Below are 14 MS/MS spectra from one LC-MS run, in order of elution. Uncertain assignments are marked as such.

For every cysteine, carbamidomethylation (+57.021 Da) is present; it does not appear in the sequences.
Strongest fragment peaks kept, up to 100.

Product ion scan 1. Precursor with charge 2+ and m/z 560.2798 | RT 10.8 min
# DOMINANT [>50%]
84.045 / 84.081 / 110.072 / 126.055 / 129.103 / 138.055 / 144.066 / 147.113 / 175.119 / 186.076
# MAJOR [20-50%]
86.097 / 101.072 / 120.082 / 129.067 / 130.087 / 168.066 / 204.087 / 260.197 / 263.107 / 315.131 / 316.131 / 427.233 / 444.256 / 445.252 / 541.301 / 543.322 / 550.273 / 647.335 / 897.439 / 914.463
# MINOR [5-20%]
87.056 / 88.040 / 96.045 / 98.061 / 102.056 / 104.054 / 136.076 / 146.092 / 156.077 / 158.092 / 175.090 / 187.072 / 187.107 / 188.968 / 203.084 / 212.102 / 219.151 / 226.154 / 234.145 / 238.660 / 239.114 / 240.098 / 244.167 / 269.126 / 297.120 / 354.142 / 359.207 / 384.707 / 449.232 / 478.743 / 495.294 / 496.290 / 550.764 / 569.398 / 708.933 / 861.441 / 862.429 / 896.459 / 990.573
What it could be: not identified

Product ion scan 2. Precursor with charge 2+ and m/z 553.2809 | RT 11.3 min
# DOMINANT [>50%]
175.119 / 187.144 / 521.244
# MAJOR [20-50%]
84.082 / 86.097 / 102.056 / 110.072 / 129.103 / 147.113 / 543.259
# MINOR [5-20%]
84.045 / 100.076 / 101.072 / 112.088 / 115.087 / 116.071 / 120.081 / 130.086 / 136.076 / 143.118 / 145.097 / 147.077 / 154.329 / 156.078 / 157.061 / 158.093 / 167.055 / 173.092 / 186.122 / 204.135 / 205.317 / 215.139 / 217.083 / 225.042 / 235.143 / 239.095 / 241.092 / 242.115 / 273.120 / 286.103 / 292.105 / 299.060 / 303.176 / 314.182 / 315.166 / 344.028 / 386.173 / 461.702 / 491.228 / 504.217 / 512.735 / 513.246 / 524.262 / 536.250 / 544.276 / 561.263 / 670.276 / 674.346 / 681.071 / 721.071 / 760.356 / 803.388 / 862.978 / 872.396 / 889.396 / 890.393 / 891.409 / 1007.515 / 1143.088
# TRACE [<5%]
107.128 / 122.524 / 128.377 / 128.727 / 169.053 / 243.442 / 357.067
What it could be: none found

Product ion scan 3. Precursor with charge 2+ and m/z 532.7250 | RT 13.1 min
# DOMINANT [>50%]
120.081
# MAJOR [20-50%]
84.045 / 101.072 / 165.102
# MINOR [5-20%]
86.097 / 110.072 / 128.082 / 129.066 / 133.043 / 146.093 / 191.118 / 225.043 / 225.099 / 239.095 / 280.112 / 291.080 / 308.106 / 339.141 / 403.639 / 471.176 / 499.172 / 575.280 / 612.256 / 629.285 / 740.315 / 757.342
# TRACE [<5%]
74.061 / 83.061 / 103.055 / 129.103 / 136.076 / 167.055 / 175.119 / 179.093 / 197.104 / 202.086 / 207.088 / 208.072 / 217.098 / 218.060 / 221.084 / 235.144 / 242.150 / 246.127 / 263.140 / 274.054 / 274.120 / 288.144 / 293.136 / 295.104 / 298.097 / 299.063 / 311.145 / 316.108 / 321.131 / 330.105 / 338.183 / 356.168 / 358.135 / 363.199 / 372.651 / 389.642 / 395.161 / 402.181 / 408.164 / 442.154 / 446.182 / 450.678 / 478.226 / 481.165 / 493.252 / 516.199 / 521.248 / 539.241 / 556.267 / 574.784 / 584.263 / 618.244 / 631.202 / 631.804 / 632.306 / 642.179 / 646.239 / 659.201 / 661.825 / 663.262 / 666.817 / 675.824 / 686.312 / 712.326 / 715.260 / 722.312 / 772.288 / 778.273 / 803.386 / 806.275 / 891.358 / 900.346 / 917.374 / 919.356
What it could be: not identified

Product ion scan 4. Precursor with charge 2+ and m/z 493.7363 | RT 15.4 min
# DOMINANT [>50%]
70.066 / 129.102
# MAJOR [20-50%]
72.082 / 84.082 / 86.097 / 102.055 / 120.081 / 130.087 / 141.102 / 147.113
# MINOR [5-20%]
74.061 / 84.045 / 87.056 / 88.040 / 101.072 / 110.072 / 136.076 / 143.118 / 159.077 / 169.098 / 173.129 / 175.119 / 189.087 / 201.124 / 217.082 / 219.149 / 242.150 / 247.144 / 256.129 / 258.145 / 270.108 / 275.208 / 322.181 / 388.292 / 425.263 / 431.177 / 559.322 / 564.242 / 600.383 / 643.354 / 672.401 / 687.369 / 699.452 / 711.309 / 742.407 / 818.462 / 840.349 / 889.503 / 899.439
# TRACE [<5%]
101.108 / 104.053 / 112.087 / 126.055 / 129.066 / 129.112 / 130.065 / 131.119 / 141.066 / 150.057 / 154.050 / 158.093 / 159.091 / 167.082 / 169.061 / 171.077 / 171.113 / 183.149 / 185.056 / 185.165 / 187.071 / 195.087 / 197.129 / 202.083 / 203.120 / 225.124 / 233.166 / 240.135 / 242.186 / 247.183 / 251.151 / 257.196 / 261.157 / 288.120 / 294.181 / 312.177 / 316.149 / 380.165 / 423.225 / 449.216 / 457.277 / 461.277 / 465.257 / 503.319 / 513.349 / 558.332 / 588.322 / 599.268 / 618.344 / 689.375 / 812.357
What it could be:
- REYDFEK (prob. 0.40)
- something else (prob. 0.60)
Ions assigned: 129.10 y1-H2O+, 84.08 immonium K-NH3, 147.11 y1+, 130.09 y1-NH3+, 102.06 immonium E, 120.08 immonium F, 88.04 immonium D, 84.05 immonium E-H2O, 564.24 b4+, 136.08 immonium Y, 258.15 y2-H2O+, 711.31 b5+, 840.35 b6+, 812.36 a6+, 112.09 immonium R-NH3, 449.22 b3+, 101.11 immonium K, 129.11 a1+, 423.23 y3+

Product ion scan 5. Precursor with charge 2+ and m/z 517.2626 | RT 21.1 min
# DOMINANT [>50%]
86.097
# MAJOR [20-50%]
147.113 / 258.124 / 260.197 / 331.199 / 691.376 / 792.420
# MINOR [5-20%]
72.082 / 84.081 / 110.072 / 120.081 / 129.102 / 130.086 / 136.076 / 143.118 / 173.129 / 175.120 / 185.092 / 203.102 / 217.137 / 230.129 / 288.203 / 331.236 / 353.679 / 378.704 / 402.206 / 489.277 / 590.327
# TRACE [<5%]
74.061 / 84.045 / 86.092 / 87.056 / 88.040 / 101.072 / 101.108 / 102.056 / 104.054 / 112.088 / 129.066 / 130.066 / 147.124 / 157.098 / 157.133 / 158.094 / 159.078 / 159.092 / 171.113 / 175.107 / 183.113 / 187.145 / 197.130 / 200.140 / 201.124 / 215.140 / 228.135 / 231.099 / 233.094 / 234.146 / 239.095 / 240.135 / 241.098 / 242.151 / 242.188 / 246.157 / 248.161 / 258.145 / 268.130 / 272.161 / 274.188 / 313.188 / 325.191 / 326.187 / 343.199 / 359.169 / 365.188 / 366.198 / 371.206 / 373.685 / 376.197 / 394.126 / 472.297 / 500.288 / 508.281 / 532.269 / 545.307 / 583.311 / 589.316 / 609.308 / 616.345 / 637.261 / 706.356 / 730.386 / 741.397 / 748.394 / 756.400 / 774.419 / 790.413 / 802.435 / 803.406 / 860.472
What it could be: no reliable match

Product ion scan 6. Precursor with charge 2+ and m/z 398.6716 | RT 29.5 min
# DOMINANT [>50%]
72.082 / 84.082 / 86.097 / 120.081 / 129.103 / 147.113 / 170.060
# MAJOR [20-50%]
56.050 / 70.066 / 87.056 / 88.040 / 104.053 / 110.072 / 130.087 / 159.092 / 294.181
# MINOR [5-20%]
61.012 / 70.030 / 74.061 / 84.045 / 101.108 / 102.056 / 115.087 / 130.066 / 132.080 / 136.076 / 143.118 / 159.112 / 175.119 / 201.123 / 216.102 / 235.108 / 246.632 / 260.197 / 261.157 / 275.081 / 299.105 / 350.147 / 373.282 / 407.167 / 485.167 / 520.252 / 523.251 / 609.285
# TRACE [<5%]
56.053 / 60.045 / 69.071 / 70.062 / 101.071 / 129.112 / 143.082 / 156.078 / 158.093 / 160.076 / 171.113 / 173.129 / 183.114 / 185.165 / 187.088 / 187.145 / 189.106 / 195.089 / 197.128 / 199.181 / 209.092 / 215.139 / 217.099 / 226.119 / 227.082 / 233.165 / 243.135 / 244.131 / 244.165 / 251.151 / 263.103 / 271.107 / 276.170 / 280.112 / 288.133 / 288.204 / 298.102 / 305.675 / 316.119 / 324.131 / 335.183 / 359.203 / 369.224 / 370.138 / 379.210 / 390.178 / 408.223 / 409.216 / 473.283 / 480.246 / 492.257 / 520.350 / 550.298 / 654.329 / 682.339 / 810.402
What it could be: unknown

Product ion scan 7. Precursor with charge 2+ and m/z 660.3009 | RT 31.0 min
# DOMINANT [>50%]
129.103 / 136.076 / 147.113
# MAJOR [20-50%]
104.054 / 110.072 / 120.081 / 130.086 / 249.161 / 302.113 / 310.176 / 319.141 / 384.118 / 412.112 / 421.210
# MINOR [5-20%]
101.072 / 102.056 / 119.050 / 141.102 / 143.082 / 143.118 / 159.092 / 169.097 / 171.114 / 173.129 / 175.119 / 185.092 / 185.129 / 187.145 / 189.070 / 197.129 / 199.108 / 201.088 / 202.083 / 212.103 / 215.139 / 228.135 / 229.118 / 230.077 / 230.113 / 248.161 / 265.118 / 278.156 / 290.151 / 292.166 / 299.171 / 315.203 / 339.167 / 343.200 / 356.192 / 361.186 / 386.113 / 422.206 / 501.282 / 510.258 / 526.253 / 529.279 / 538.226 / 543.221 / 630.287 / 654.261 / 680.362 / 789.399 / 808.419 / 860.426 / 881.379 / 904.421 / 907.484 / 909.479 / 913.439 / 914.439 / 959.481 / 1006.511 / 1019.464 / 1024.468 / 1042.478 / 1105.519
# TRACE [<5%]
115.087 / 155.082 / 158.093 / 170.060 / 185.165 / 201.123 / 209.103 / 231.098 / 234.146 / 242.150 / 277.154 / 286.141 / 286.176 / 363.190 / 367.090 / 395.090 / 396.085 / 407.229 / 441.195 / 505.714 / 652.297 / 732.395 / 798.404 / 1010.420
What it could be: none found

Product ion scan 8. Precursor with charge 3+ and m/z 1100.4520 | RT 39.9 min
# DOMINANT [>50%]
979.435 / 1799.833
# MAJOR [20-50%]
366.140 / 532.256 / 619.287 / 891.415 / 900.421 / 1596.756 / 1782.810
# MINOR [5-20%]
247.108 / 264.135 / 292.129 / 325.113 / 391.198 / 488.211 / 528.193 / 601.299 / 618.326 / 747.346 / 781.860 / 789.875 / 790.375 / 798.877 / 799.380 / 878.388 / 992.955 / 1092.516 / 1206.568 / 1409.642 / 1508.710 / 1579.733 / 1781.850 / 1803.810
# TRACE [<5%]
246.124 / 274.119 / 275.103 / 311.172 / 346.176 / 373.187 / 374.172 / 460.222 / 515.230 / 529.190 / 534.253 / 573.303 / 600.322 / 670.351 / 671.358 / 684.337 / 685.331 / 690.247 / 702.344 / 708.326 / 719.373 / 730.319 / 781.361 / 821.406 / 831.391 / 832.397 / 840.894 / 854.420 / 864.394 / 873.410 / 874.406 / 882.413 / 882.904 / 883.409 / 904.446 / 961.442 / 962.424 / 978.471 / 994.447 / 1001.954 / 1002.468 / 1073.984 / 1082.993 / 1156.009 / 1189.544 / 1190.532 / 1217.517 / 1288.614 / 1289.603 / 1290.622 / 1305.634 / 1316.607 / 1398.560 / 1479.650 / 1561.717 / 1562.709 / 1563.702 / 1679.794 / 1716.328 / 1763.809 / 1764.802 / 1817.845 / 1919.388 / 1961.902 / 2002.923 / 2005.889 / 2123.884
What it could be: unknown

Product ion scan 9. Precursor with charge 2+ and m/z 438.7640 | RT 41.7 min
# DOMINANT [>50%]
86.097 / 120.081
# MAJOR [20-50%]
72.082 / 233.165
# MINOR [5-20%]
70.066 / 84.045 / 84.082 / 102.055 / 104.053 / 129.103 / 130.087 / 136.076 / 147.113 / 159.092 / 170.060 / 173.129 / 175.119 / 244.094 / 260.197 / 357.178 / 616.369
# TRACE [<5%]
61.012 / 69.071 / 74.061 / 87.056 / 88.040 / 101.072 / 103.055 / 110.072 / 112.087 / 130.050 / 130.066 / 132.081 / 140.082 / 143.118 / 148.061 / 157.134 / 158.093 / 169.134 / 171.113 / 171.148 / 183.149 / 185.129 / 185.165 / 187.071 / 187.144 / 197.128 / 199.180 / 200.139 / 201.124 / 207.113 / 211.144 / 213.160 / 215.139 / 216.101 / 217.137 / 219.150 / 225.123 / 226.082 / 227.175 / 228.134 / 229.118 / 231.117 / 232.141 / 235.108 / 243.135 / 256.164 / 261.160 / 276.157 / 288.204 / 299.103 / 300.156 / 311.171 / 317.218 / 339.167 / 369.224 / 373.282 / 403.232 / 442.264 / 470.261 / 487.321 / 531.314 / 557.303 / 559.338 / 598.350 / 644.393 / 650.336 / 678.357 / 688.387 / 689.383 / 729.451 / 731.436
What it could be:
- FIENLIK (prob. 0.30)
- FLENLIK (prob. 0.30)
- FLENILK (prob. 0.30)
Ions assigned (best match): 120.08 immonium F, 86.10 immonium L/I, 233.17 a2+, 147.11 y1+, 129.10 y1-H2O+, 616.37 y5+, 84.08 immonium K-NH3, 357.18 internal IEN, 260.20 y2+, 84.05 immonium E-H2O, 130.09 y1-NH3+, 244.09 internal EN, 102.06 immonium E, 339.17 internal IEN-H2O, 729.45 y6+, 199.18 internal LI-CO, 261.16 b2+, 470.26 internal IENL, 228.13 internal NL, 87.06 immonium N, 215.14 internal IE-CO, 373.28 y3+, 243.14 internal IE, 226.08 internal EN-H2O, 200.14 internal NL-CO, 487.32 y4+, 227.18 internal LI, 225.12 internal IE-H2O

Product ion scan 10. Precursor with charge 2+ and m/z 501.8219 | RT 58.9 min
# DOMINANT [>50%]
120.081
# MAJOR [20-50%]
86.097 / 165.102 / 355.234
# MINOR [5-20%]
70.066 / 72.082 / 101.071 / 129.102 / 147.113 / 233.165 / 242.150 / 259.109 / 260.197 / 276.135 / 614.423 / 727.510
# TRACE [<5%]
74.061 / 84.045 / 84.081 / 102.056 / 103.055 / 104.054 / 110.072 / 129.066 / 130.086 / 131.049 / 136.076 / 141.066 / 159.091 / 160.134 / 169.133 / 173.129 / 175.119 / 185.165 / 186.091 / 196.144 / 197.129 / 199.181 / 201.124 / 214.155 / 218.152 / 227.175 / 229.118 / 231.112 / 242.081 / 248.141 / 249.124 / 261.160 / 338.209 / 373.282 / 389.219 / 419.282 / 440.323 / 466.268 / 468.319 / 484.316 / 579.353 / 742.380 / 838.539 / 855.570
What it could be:
- FQIIQILK (prob. 0.90)
Mass error: +1.9 ppm | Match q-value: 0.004 | Order taken from the database: I4-Q5
Ions assigned: 120.08 immonium F, 86.10 immonium L/I, 355.23 internal QII, 276.14 b2+, 727.51 y6+, 242.15 internal QI, 147.11 y1+, 101.07 immonium Q, 614.42 y5+, 259.11 b2-NH3+, 129.10 y1-H2O+, 260.20 y2+, 84.05 immonium Q-NH3, 84.08 immonium K-NH3, 373.28 y3+, 130.09 y1-NH3+, 838.54 y7-NH3+, 468.32 internal IIQI, 227.18 internal II, 199.18 internal II-CO, 484.32 y4-NH3+, 214.16 internal QI-CO, 389.22 b3+, 855.57 y7+, 248.14 a2+

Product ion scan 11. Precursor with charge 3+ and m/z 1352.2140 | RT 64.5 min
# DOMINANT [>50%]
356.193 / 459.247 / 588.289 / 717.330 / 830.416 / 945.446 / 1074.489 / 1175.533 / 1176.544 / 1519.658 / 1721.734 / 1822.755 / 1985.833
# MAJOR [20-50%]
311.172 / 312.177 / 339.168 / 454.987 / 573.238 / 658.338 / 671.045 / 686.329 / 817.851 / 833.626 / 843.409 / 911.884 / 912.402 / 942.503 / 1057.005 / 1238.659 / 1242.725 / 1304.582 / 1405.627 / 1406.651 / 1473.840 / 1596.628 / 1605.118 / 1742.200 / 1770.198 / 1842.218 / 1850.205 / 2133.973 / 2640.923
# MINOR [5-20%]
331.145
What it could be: no reliable match

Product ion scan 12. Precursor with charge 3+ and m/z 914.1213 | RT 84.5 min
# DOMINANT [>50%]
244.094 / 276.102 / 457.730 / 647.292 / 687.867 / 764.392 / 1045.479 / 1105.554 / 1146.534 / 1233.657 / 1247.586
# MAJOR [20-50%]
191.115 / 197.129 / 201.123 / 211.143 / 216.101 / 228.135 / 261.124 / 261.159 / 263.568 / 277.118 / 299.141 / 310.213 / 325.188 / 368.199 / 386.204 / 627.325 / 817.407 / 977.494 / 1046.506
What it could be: no peptide assigned

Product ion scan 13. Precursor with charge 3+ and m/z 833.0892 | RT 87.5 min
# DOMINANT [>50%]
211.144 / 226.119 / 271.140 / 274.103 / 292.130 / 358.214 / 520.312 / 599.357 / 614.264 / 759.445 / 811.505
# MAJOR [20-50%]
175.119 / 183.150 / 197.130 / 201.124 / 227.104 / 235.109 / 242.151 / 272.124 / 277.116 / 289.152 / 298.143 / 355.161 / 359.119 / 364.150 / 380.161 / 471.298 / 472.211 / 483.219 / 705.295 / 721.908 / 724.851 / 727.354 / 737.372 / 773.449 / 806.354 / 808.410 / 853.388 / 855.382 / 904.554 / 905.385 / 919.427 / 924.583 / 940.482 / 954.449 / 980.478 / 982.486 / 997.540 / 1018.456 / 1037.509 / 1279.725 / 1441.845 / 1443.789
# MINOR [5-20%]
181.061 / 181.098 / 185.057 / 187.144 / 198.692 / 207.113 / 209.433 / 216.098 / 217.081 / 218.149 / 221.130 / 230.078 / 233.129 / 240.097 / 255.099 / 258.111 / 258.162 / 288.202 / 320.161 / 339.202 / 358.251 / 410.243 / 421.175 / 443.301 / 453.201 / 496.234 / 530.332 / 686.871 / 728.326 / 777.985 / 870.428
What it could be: not identified

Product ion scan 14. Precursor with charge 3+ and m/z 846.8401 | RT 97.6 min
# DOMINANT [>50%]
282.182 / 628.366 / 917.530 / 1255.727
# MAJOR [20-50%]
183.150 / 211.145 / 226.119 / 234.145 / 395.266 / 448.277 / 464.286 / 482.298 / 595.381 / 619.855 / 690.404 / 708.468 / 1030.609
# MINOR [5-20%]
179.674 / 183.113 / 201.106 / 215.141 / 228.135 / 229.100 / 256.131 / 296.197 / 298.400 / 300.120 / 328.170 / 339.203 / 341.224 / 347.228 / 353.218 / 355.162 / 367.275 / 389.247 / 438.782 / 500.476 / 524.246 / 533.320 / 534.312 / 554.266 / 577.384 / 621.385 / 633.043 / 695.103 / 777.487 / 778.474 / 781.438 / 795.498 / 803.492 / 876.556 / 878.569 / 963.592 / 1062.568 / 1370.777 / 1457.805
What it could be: not identified

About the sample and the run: Digestion of the proteins employed trypsin. How were the ions fragmented? By HCD.